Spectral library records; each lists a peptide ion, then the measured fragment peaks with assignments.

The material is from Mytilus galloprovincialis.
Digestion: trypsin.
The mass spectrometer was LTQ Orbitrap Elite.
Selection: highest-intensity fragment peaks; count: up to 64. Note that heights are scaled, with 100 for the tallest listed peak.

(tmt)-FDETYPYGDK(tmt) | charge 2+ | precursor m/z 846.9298
Mz 110.071, rel 6
Mz 120.081, rel 4, ann Imm-F
Mz 136.075, rel 9, ann Imm-Y
Mz 173.149, rel 5
Mz 175.119, rel 2
Mz 176.160, rel 6
Mz 186.153, rel 4
Mz 188.159, rel 9
Mz 230.170, rel 86, ann intact tag
Mz 233.129, rel 4
Mz 237.124, rel 3
Mz 245.077, rel 3
Mz 251.248, rel 42
Mz 253.254, rel 42
Mz 255.248, rel 48
Mz 255.261, rel 70
Mz 259.262, rel 75
Mz 259.275, rel 70
Mz 261.123, rel 4
Mz 261.268, rel 100
Mz 313.244, rel 2
Mz 330.271, rel 3
Mz 346.125, rel 2, ann int(DET)
Mz 349.244, rel 6, ann a1
Mz 376.275, rel 28, ann y1
Mz 377.239, rel 10, ann b1
Mz 390.197, rel 2
Mz 420.281, rel 3
Mz 433.170, rel 3, ann int(PYGD)
Mz 451.182, rel 3
Mz 467.030, rel 2
Mz 492.265, rel 32, ann b2
Mz 509.182, rel 2
Mz 548.325, rel 9, ann y3
Mz 571.411, rel 2
Mz 593.314, rel 16, ann a3
Mz 621.308, rel 29, ann b3
Mz 650.310, rel 3
Mz 652.315, rel 5
Mz 678.329, rel 6
Mz 694.361, rel 13, ann y4-NH3
Mz 704.345, rel 8, ann b4-H2O
Mz 711.387, rel 7, ann y4
Mz 718.355, rel 4
Mz 722.356, rel 28, ann b4
Mz 775.420, rel 6
Mz 808.441, rel 40, ann y5
Mz 828.340, rel 2
Mz 857.423, rel 20, ann a5
Mz 867.403, rel 3, ann b5-H2O
Mz 885.418, rel 12, ann b5
Mz 971.501, rel 5, ann y6
Mz 982.471, rel 2, ann b6
Mz 988.429, rel 2
Mz 1227.563, rel 2
Mz 1272.985, rel 2
Mz 1327.741, rel 3
Mz 1392.070, rel 2
Mz 1428.809, rel 3
Mz 1439.667, rel 3
Mz 1444.753, rel 3
Mz 1469.050, rel 3
Mz 1480.527, rel 3
Mz 1535.707, rel 3
Match confidence: 99%

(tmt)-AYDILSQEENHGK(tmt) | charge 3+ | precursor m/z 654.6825
Mz 101.070, rel 2, ann Imm-Q
Mz 102.055, rel 3, ann Imm-E
Mz 105.066, rel 2
Mz 110.071, rel 23, ann Imm-H
Mz 136.076, rel 5, ann Imm-Y
Mz 181.061, rel 2
Mz 188.160, rel 2
Mz 195.088, rel 2, ann int(HG)
Mz 199.071, rel 2
Mz 201.123, rel 2, ann int(LS)
Mz 207.088, rel 2
Mz 216.098, rel 5, ann int(SQ)
Mz 230.170, rel 30, ann intact tag
Mz 235.083, rel 2
Mz 241.082, rel 3
Mz 253.241, rel 29
Mz 253.254, rel 18
Mz 255.248, rel 18
Mz 255.261, rel 27
Mz 258.109, rel 2, ann int(QE)
Mz 259.262, rel 17
Mz 259.274, rel 21
Mz 261.269, rel 22
Mz 273.212, rel 5, ann a1
Mz 279.098, rel 3, ann int(YD)
Mz 290.673, rel 2
Mz 301.207, rel 10, ann b1
Mz 316.672, rel 2
Mz 330.270, rel 2
Mz 350.135, rel 3
Mz 376.276, rel 12, ann y1
Mz 415.240, rel 2
Mz 433.297, rel 54, ann y2
Mz 436.277, rel 2, ann a2
Mz 443.282, rel 3
Mz 447.221, rel 2
Mz 464.270, rel 8, ann b2
Mz 503.211, rel 2
Mz 507.313, rel 4
Mz 570.355, rel 26, ann y3
Mz 578.295, rel 2
Mz 579.297, rel 100, ann b3
Mz 650.345, rel 8
Mz 664.386, rel 7, ann a4
Mz 667.376, rel 2, ann y4-NH3
Mz 684.400, rel 7, ann y4
Mz 692.382, rel 50, ann b4
Mz 777.472, rel 4, ann a5
Mz 805.466, rel 23, ann b5
Mz 813.441, rel 4, ann y5
Mz 864.503, rel 2, ann a6
Mz 874.487, rel 9, ann b6-H2O
Mz 892.498, rel 11, ann b6
Mz 909.520, rel 2
Mz 924.467, rel 1, ann y6-H2O
Mz 925.460, rel 2, ann y6-NH3
Mz 942.482, rel 2, ann y6
Mz 992.559, rel 2, ann a7
Mz 1002.541, rel 2, ann b7-H2O
Mz 1020.551, rel 2, ann b7
Mz 1149.597, rel 2, ann b8
Mz 1150.590, rel 2
Mz 1157.566, rel 2, ann y8
Mz 1278.638, rel 2, ann b9
Match confidence: 99%

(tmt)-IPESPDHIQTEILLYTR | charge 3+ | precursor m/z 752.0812
Mz 110.071, rel 100, ann Imm-H
Mz 120.081, rel 6
Mz 136.076, rel 18, ann Imm-Y
Mz 175.119, rel 28, ann y1
Mz 176.160, rel 8
Mz 223.155, rel 6
Mz 227.103, rel 14, ann int(PE)
Mz 230.170, rel 83, ann intact tag
Mz 235.164, rel 5
Mz 253.241, rel 25
Mz 253.254, rel 19
Mz 255.249, rel 28
Mz 255.261, rel 16
Mz 259.262, rel 18
Mz 259.274, rel 32
Mz 259.351, rel 7
Mz 309.494, rel 5
Mz 314.135, rel 10, ann int(PES)
Mz 315.260, rel 37, ann a1
Mz 330.553, rel 5
Mz 343.254, rel 46, ann b1
Mz 350.147, rel 7, ann int(PDH)
Mz 378.222, rel 5
Mz 385.378, rel 18
Mz 385.398, rel 16
Mz 404.055, rel 7
Mz 422.204, rel 8, ann y3-NH3
Mz 472.241, rel 10, ann int(IQTE)
Mz 489.767, rel 7
Mz 503.260, rel 6, ann b7++
Mz 511.182, rel 5
Mz 541.354, rel 7, ann a3
Mz 552.312, rel 6, ann y4
Mz 569.350, rel 18, ann b3
Mz 593.348, rel 6
Mz 609.618, rel 7
Mz 638.372, rel 6, ann b4-H2O
Mz 645.258, rel 6
Mz 656.378, rel 22, ann b4
Mz 733.421, rel 6
Mz 778.484, rel 6, ann y6
Mz 868.463, rel 64, ann b6
Mz 878.829, rel 7
Mz 907.520, rel 12, ann y7
Mz 926.948, rel 7
Mz 985.076, rel 7
Mz 1008.216, rel 7
Mz 1008.564, rel 15, ann y8
Mz 1017.495, rel 8
Mz 1047.966, rel 7
Mz 1119.610, rel 9, ann y9-NH3
Mz 1134.205, rel 10
Mz 1136.630, rel 53, ann y9
Mz 1249.714, rel 13, ann y10
Mz 1276.999, rel 8
Mz 1293.996, rel 10
Mz 1317.088, rel 8
Mz 1337.236, rel 8
Mz 1345.624, rel 9
Mz 1478.281, rel 9
Mz 1510.741, rel 8
Mz 1870.521, rel 10
Mz 1912.837, rel 10
Mz 1944.085, rel 10
Match confidence: 99%